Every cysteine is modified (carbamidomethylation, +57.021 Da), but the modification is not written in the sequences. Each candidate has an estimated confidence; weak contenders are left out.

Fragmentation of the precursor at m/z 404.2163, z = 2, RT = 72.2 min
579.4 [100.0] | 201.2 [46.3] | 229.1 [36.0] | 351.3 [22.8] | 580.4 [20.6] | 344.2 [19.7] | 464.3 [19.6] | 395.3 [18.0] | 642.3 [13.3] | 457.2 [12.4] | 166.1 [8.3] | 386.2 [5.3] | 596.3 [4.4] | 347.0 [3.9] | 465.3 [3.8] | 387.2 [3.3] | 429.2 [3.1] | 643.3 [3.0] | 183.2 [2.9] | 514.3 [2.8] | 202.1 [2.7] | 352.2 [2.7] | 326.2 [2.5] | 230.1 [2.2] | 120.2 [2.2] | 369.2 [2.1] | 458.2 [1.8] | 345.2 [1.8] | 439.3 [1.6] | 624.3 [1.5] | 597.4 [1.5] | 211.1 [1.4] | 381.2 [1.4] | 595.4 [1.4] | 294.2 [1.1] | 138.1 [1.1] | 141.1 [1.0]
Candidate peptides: {"DLDLGKF": "99%"}
Mods: none
Elemental formula: C37H58N8O12
Explained intensity: 90%
Bond coverage: 5 of 6
Protein match: Desmoplakin (DSP, P15924)
Location: 850-856
Order not shown by the fragments: D1-L2
Peak assignments:
579.4 [100.0] "y5" | 201.2 [46.3] "a2" | 229.1 [36.0] "b2" | 351.3 [22.8] "y3" | 580.4 [20.6] "y5 M+1" | 344.2 [19.7] "b3" | 464.3 [19.6] "y4" | 395.3 [18.0] "p-H2O 2+" | 642.3 [13.3] "b6" | 457.2 [12.4] "b4" | 166.1 [8.3] "y1" | 386.2 [5.3] "none" | 596.3 [4.4] "none" | 347.0 [3.9] "none" | 465.3 [3.8] "y4 M+1" | 387.2 [3.3] "none" | 429.2 [3.1] "a4" | 643.3 [3.0] "b6 M+1" | 183.2 [2.9] "none" | 514.3 [2.8] "b5" | 202.1 [2.7] "none" | 352.2 [2.7] "y3 M+1" | 326.2 [2.5] "b3-H2O" | 230.1 [2.2] "none" | 120.2 [2.2] "imm(F)" | 369.2 [2.1] "none" | 458.2 [1.8] "b4 M+1" | 345.2 [1.8] "none" | 439.3 [1.6] "b4-H2O" | 624.3 [1.5] "none" | 597.4 [1.5] "none" | 211.1 [1.4] "none" | 381.2 [1.4] "none" | 595.4 [1.4] "none" | 294.2 [1.1] "y2" | 138.1 [1.1] "none" | 141.1 [1.0] "none"

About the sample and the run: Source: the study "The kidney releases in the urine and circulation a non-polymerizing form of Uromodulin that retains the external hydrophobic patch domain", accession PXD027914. The sample originates from Homo sapiens. The sample: method: Orbitrap Fusion Lumos, chymotrypsin digest, CID. Digest: chymotrypsin. The peptide ions were fragmented by CID. Fragment tolerance: 0.5 m/z.